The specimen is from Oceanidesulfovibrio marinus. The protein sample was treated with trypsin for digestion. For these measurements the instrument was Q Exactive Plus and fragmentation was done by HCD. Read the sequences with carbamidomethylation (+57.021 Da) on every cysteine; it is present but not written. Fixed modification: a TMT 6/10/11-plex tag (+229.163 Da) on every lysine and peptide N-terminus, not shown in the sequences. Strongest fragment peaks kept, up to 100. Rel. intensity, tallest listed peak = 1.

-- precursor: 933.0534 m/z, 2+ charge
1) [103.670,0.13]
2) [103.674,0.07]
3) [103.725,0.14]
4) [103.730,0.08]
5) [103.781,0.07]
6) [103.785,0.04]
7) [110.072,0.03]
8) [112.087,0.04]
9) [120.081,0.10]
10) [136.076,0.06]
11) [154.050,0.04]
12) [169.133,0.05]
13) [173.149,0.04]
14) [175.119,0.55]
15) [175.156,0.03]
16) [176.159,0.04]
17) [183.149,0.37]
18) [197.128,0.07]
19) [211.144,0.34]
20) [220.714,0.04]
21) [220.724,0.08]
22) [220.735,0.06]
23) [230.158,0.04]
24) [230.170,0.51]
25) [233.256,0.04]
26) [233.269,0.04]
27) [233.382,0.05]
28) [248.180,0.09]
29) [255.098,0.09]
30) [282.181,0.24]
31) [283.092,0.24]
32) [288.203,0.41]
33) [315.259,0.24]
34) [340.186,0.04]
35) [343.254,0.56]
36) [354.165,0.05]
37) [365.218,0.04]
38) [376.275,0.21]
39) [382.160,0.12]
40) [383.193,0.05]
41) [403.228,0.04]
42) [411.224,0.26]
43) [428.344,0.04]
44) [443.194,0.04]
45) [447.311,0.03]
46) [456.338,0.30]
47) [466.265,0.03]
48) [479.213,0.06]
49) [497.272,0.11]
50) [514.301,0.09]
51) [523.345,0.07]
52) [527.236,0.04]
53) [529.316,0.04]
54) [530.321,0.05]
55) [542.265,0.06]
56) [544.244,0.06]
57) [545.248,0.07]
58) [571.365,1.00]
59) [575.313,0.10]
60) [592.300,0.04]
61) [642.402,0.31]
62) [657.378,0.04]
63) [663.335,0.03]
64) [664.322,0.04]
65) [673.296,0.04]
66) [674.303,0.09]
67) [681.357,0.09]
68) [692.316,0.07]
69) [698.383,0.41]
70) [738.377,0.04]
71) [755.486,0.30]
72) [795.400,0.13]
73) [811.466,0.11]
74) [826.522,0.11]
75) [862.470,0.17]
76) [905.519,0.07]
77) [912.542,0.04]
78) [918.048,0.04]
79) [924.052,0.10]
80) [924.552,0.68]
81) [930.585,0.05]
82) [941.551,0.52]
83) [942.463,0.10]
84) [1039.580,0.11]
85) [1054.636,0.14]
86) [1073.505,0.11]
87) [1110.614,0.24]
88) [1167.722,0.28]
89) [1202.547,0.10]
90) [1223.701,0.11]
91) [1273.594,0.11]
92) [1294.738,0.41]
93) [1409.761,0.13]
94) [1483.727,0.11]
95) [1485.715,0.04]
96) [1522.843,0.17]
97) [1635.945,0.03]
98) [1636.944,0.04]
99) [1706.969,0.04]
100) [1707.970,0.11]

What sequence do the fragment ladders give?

In neutral form, the 2+ precursor at m/z 933.0534 has a mass of 1864.092 Da.

Take water plus a proton (19.018) as the start and read the y series from the C-terminus:
y1 175.119: +156.101 = R
y(n) 514.301: +339.182 = an unassigned stretch
y(n) 698.383: +184.082 = a mass that would fit P + S
y(n) 811.466: +113.083 = L/I
y(n) 924.552: +113.086 = L/I
y(n) 1039.580: +115.028 = D
y(n) 1110.614: +71.034 = A
y(n) 1223.701: +113.087 = L/I
y(n) 1294.738: +71.037 = A
y(n) 1409.761: +115.023 = D
y(n) 1522.843: +113.082 = L/I
How far from the last y ion to MH+? 342.26 = L/I with the terminal +229.16

b series, N-terminal residue first, counted from a proton (1.007):
b1 343.254: +342.247 = L/I with the terminal +229.16
b2 456.338: +113.084 = L/I
b3 571.365: +115.027 = D
b4 642.402: +71.037 = A
b5 755.486: +113.084 = L/I
b6 826.522: +71.036 = A
b7 941.551: +115.029 = D
b8 1054.636: +113.085 = L/I
b9 1167.722: +113.086 = L/I

These singly charged ions give only part of the sequence: LLDALADLL<gap 184.082><gap 339.182>R. I and L are not distinguished.

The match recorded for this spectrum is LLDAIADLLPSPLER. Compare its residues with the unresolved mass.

The gap of 184.082 is PS, calculated 184.085.
The gap of 339.182 is PLE, calculated 339.179.
Whole peptide: calculated 1864.087 Da, measured 1864.092.

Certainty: 0.98
Ion assignments:
* 571.365 = b3
* 924.552 = y8
* 343.254 = b1
* 175.119 = y1
* 941.551 = b7
* 230.170 = intact tag
* 1294.738 = y12
* 698.383 = y6
* 183.149 = internal-LP-CO
* 211.144 = internal-LP
* 642.402 = b4
* 755.486 = b5
* 456.338 = b2
* 1167.722 = b9
* 315.259 = a1
* 1110.614 = y10
* 1522.843 = y14
* 1054.636 = b8
* 1409.761 = y13
* 1223.701 = y11
* 497.272 = y4-NH3
* 826.522 = b6
* 811.466 = y7
* 1039.580 = y9
* 924.052 = precursor-H2O²⁺
* 514.301 = y4
* 681.357 = y6-NH3
* 428.344 = a2
* 340.186 = internal-PLE
* 112.087 = imm(R-NH3)